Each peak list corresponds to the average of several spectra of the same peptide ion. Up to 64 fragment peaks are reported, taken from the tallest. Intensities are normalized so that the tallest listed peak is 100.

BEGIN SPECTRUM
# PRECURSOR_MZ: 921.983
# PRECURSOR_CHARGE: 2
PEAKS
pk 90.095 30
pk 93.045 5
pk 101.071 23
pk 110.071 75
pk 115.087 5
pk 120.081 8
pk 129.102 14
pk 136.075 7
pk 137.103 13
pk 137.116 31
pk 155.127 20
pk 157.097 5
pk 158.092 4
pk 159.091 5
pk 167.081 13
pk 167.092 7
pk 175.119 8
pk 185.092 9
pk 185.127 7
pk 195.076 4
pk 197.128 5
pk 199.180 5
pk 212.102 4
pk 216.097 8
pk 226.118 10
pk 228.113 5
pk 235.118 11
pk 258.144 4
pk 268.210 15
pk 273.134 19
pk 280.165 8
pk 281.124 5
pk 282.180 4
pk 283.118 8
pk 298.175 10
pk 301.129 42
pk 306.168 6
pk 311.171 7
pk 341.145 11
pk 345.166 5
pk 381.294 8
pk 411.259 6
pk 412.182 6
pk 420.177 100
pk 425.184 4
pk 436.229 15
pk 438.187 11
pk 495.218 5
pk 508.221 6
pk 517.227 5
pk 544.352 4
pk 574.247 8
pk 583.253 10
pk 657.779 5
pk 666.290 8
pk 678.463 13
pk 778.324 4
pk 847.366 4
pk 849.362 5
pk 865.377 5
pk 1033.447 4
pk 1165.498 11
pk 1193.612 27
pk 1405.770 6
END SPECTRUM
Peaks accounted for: y1 +K[Label:13C(6)15N(2)] (155.127), y2 +L (268.210), y3 +L (381.294), y6 +PSL (678.463), y13 (1405.770), b2 +HY (301.129), b3 +H (438.187), b6 +PQD (778.324), b7 +A (849.362), b10 +TTN (1165.498), b10(2+) (583.253), y1-H2O (137.116), b2-H2O (283.118), b3-H2O (420.177), b4-H2O (517.227), b9-H2O (1033.447), b10-H2O(2+) (574.247), b12-H2O(2+) (666.290), a2 (273.134), int(PS-CO) (157.097), int(PS-H2O) (167.081), int(PS) (185.092), int(NP) (212.102), int(TN) (216.097), int(PQ) (226.118), int(HP) (235.118), int(PSL-H2O) (280.165), int(PSL) (298.175), int(PQD) (341.145), int(PSLL) (411.259), int(PQDA) (412.182), immonium Q (101.071), immonium H (110.071), immonium Y (136.075)
Potential peptides:
1) HYHPQDATTNPSLLLK[Label:13C(6)15N(2)] (confidence 0.99)
PTMs: a heavy SILAC label on K16
Elemental formula: C76[13C]6H127N21[15N]2O25
Explained intensity: 70%
Cleavages seen: 8 of 15
Organism: Escherichia coli
Order not fixed by the main ion series: H1-Y2, P4-D6, T8-N10, P11-L13

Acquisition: The sample comes from Escherichia coli. Tandem mass spectra were obtained by HCD.